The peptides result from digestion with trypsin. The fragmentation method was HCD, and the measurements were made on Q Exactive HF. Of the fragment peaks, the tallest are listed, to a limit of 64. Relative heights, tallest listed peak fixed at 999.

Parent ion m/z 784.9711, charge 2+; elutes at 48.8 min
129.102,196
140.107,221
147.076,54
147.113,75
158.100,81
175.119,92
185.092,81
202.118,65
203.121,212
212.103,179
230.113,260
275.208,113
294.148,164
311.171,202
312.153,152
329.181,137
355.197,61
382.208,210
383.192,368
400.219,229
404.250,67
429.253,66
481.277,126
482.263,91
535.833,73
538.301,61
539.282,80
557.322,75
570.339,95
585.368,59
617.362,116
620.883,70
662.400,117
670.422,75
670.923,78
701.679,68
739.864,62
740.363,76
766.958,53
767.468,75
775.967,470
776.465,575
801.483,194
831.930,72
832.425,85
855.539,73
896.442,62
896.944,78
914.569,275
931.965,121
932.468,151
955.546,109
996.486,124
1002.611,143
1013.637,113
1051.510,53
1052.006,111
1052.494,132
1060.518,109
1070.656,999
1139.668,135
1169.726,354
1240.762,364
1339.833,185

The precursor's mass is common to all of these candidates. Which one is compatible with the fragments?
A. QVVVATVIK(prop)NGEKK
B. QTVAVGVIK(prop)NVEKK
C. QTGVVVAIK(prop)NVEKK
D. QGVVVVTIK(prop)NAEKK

B (QTVAVGVIK(prop)NVEKK).

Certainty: 0.90
Fragment annotation:
m/z 147.113: y1+
m/z 275.208: y2+
m/z 404.250: y3+
m/z 617.362: y5+
m/z 801.483: y6+
m/z 914.569: y7+
m/z 1013.637: y8+
m/z 1070.656: y9+
m/z 535.833: y9++
m/z 1169.726: y10+
m/z 585.368: y10++
m/z 1240.762: y11+
m/z 620.883: y11++
m/z 1339.833: y12+
m/z 670.422: y12++
m/z 230.113: b2+
m/z 329.181: b3+
m/z 400.219: b4+
m/z 129.102: y1-H2O+
m/z 212.103: b2-H2O+
m/z 311.171: b3-H2O+
m/z 312.153: b3-NH3+
m/z 382.208: b4-H2O+
m/z 383.192: b4-NH3+
m/z 481.277: b5-H2O+
m/z 482.263: b5-NH3+
m/z 538.301: b6-H2O+
m/z 539.282: b6-NH3+
m/z 202.118: a2+
m/z 775.967: parent-H2O++
m/z 776.465: parent-NH3++
m/z 670.923: y12++ isotope